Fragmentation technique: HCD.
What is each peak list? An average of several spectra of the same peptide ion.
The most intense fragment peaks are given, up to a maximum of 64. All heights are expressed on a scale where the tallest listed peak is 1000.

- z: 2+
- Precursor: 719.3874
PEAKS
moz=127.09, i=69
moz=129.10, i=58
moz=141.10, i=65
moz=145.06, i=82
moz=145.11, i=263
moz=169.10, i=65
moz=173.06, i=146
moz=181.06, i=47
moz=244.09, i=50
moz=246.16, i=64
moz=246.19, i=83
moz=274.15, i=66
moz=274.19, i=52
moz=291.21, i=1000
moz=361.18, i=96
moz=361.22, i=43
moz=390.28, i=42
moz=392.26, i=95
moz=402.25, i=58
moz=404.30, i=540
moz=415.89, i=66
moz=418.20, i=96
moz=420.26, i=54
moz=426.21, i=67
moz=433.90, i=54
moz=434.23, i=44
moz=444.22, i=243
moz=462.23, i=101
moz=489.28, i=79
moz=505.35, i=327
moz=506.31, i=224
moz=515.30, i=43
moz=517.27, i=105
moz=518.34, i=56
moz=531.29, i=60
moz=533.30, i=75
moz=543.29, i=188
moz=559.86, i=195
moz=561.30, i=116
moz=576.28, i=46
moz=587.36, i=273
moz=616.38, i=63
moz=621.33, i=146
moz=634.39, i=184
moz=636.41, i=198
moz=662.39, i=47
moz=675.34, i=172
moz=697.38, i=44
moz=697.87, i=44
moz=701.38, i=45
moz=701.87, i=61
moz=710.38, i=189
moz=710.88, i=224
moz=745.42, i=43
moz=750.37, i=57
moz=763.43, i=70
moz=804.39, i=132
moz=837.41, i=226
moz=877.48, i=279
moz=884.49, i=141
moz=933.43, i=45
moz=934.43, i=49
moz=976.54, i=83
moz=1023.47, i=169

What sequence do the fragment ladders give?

The neutral mass calculated from the precursor m/z 719.3874 and charge 2+ is 1436.760 Da.

The y-ion series, read from the C-terminus, with a start of 19.018 (water plus a proton):
y1 291.21: +272.19 = K(+144.10)
y2 404.30: +113.09 = L/I
y3 505.35: +101.05 = T
y4 634.39: +129.04 = E
y5 763.43: +129.04 = E
y6 877.48: +114.05 = N
y7 976.54: +99.06 = V
From the last y ion to the intact peptide (MH+): 461.23 = a gap (could be M + W, after taking off the terminal +144.10, in either order)

b series, N-terminal residue first, counted from a proton (1.007):
b1 274.15: +273.14 = E with the terminal +144.10
b2 361.18: +87.03 = S
b3 462.23: +101.05 = T
b4 561.30: +99.07 = V
b5 675.34: +114.04 = N
b6 804.39: +129.05 = E
b7 933.43: +129.04 = E
Spacing between the final b ion and MH+ minus water: 486.33 = a gap, not read here

The matched sequence, (+144.10)-ESTVNEETLK(+144.10), has a theoretical mass of 1436.760 Da. These steps cannot tell L from I.

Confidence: 0.99
Fragment assignments: 145.11 is cleaved tag, 244.09 is internal NE, 246.16 is a1, 274.15 is b1, 274.19 is y1-NH3, 291.21 is y1, 361.18 is b2, 404.30 is y2, 434.23 is a3, 444.22 is b3-H2O, 462.23 is b3, 505.35 is y3, 533.30 is a4, 543.29 is b4-H2O, 561.30 is b4, 616.38 is y4-H2O, 634.39 is y4, 675.34 is b5, 710.38 is precursor-H2O 2+, 710.88 is precursor-H2O 2+ isotope, 745.42 is y5-H2O, 763.43 is y5, 804.39 is b6, 877.48 is y6, 933.43 is b7, 934.43 is b7 isotope, 976.54 is y7